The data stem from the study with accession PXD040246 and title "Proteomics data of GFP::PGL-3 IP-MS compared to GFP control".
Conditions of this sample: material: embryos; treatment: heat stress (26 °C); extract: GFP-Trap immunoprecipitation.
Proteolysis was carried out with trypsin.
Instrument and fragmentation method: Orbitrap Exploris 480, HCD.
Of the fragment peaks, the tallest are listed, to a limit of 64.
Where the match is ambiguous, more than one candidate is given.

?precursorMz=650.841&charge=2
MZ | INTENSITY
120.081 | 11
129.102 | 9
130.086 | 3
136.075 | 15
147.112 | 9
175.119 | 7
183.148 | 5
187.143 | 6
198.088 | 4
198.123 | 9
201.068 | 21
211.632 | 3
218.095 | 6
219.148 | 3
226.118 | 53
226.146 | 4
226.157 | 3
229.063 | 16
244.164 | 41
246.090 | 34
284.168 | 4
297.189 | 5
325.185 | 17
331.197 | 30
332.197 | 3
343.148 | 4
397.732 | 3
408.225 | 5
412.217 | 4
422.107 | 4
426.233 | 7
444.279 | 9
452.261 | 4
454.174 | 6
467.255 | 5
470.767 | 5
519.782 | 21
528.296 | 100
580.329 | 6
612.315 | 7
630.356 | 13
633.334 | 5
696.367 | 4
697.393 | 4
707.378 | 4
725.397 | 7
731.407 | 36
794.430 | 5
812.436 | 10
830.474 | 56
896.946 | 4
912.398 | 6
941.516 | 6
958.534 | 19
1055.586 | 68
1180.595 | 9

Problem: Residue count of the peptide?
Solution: It has 11 residues.

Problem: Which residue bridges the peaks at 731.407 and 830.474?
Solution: The distance between the peaks is 99.067, which fits the residue mass of valine (V), 99.068.

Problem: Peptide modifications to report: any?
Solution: None.

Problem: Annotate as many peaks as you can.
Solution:
- y1 +K, 147.112
- y2 +P, 244.164
- y3 +S, 331.197
- y4 +I, 444.279
- y5 +W, 630.356
- y6 +T, 731.407
- y7 +V, 830.474
- y8 +Q, 958.534
- y9 +P, 1055.586
- y9^2, 528.296
- b2 +MN, 246.090
- y1-H2O, 129.102
- y1-NH3, 130.086
- y8-H2O^2, 470.767
- y9-NH3^2, 519.782
- b2-NH3, 229.063
- b4-NH3, 454.174
- a2, 218.095
- internal PQ-CO, 198.123
- internal PQ, 226.118
- internal PQV, 325.185
- internal PQVT, 426.233
- internal PQVTW, 612.315
- internal PQVTWI, 725.397

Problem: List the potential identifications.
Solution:
#1 MNPQVTWISPK - 0.99

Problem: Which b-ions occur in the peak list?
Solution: b2.

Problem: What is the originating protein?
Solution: Disorganized muscle protein 1 (dim-1, Q18066), residues 559 to 569.

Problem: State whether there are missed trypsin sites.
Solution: None.